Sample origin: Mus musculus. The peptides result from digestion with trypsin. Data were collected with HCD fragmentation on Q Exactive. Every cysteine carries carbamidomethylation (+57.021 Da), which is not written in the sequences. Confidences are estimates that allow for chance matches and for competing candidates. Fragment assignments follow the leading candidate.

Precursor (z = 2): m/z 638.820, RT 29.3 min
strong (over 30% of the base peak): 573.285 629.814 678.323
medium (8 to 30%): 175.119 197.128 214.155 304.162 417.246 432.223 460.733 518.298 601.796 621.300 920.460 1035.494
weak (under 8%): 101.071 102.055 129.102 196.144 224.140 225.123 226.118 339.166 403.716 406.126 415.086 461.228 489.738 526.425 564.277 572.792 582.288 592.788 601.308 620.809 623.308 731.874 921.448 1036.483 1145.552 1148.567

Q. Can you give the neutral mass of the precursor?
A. 1275.625 Da; that is (m/z − 1.00728) times 2.

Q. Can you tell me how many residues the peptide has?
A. Residues: 9.

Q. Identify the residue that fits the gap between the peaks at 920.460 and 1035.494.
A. The match is aspartate (D): gap 115.034, residue mass 115.027.

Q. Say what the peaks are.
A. a1+ = 101.071; immonium E = 102.055; y1+ = 175.119; a2+ = 214.155; b2-H2O+ = 224.140; b2-NH3+ = 225.123; y2+ = 304.162; b3-H2O+ = 339.166; y3+ = 417.246; y6++ = 460.733; y4+ = 518.298; b4-NH3+ = 582.288; prec-H2O++ = 629.814; y5+ = 678.323; y6+ = 920.460; y7+ = 1035.494; y8+ = 1148.567

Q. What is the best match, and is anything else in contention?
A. QLDK(gg)CTIER
Estimated probability: 0.99
Could also be: none

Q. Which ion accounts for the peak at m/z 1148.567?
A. m/z 1148.567 corresponds to y8+, i.e. the last 8 residues (LDKCTIER), charge 1+.

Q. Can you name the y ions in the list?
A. y1, y2, y3, y4, y5, y6, y7 and y8.

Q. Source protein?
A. MORC family CW-type zinc finger protein 3 (Morc3, F7BJB9), residues 825 to 833.